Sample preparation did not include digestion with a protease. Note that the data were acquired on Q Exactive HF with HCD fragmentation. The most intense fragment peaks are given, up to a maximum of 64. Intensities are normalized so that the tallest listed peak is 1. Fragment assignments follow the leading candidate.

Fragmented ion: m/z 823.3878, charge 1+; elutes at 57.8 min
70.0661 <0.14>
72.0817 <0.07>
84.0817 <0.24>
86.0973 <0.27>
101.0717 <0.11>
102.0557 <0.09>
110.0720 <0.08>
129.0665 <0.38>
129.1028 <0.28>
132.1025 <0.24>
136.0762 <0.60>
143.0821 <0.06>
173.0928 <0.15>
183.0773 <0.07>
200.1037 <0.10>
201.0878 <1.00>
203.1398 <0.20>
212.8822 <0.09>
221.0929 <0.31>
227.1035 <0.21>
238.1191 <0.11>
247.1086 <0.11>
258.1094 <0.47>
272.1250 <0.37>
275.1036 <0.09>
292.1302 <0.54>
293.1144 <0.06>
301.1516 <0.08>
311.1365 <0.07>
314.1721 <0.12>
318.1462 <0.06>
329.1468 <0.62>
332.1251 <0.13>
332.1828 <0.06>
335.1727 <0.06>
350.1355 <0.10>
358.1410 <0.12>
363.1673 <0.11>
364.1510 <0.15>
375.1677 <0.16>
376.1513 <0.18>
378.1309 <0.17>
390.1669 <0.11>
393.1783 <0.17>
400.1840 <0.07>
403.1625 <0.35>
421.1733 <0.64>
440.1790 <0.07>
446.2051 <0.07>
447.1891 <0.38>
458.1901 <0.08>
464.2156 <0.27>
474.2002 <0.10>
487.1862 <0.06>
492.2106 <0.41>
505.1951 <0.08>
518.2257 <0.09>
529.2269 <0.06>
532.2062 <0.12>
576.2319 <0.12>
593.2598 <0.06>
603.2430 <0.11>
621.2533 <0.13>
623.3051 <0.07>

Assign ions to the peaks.
132.1025 [y1]; 203.1398 [y2]; 332.1828 [y3]; 623.3051 [y6]; 201.0878 [b2]; 364.1510 [b3]; 421.1733 [b4]; 492.2106 [b5]; 621.2533 [b6]; 314.1721 [y3-18]; 403.1625 [b4-18]; 474.2002 [b5-18]; 603.2430 [b6-18]; 173.0928 [a2]; 393.1783 [a4]; 464.2156 [a5]; 593.2598 [a6]; 258.1094 [internal-GAE]; 272.1250 [internal-AEA]; 292.1302 [internal-YGA]; 329.1468 [internal-GAEA]; 332.1251 [internal-EYG-18]; 350.1355 [internal-EYG]; 86.0973 [immonium L/I]; 102.0557 [immonium E]; 136.0762 [immonium Y]

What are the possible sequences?
1. AEYGAEAL, 95%